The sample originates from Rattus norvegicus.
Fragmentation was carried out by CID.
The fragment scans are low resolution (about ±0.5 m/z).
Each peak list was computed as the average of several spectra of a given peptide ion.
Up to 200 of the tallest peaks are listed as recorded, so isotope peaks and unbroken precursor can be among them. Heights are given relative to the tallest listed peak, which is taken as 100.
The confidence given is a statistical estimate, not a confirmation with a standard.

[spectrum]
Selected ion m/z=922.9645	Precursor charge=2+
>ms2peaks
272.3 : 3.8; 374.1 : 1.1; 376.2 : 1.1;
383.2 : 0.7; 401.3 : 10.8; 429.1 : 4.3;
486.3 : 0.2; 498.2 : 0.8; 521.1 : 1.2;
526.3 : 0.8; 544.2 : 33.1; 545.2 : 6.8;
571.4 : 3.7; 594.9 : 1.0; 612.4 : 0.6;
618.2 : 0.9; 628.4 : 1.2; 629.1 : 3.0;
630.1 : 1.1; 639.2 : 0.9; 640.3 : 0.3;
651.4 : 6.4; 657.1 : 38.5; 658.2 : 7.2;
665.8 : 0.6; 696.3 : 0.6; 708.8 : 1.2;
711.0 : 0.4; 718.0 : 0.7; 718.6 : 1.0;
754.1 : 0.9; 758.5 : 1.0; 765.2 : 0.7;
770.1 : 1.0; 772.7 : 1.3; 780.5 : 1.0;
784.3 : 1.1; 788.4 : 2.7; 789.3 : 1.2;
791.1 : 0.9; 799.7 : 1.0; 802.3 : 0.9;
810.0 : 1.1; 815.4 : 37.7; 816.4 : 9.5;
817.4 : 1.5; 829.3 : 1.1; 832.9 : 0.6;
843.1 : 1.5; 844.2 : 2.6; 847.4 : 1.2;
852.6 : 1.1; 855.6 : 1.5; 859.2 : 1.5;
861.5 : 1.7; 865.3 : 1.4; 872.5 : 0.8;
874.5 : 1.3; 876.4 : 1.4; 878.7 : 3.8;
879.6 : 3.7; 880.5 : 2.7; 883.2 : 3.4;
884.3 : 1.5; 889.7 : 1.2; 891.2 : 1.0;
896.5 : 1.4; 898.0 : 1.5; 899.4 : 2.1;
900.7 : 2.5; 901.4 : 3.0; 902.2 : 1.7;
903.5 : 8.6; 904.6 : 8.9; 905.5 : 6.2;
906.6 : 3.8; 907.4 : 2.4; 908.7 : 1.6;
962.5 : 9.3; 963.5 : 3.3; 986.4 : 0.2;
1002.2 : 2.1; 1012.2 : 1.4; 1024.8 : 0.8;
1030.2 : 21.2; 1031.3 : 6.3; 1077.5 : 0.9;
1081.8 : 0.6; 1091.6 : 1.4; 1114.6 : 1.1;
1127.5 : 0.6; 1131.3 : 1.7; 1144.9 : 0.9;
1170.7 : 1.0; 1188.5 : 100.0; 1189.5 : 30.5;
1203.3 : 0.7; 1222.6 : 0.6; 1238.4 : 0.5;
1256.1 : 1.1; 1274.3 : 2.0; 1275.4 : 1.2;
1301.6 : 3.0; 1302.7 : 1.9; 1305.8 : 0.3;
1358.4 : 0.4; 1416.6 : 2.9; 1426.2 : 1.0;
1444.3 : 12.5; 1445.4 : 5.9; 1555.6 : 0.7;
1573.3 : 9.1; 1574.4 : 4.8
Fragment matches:
m/z 272.3: y2+ +PR
m/z 401.3: y3+ +E
m/z 571.4: y5+ +GL
m/z 815.4: y7+ +PF
m/z 962.5: y8+ +F
m/z 1188.5: y10+ +PE
m/z 1301.6: y11+ +L
m/z 651.4: y11++
m/z 429.1: b4+
m/z 544.2: b5+ +D
m/z 657.1: b6+ +L
m/z 883.2: b8+ +PE
m/z 1030.2: b9+ +F
m/z 1444.3: b13+
m/z 629.1: a6+
m/z 545.2: b5+ 13C
m/z 658.2: b6+ 13C
m/z 816.4: y7+ 13C
m/z 884.3: b8+ 13C
m/z 963.5: y8+ 13C
m/z 1031.3: b9+ 13C
m/z 1189.5: y10+ 13C
m/z 1302.7: y11+ 13C
m/z 1445.4: b13+ 13C
Candidate: Q[Gln->pyro-Glu]GFIDLPEFPFGLEPR [0.99]
Elemental formula: C89H125N19O24; Theoretical neutral mass: 1843.9145 Da; Share of listed intensity explained: 72%; Cleavages seen: 8 of 15; Protein match: Betaine--homocysteine S-methyltransferase 1 (Bhmt, O09171)